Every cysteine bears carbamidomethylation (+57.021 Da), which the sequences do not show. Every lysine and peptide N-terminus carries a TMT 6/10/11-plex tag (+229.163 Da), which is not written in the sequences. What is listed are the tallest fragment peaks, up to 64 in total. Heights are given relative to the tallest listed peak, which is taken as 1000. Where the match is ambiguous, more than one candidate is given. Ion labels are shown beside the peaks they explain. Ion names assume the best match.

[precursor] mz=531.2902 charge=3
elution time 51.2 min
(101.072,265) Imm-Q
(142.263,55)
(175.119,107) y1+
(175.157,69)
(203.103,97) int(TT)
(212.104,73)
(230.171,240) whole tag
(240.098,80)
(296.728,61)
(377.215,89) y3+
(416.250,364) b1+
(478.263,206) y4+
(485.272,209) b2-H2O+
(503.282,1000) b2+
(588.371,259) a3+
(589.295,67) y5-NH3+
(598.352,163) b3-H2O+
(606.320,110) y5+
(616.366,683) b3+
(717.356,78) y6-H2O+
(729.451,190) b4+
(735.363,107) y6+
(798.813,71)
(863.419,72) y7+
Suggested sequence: WSLLQEQTTTR
Est. probability: 99%
Calculated monoisotopic mass: 1590.8569 Da; Mass error: -5.1 ppm; Matched intensity: 91%; Backbone bonds with an ion: 9 of 10; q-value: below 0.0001; Residues the ladder does not order: none

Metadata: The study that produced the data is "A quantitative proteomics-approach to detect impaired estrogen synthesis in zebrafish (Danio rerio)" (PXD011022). The sample is from Danio rerio. Sample conditions: material: testis; time: 21 days exposure. Protease for the digest: trypsin. Spectrometer: Q Exactive.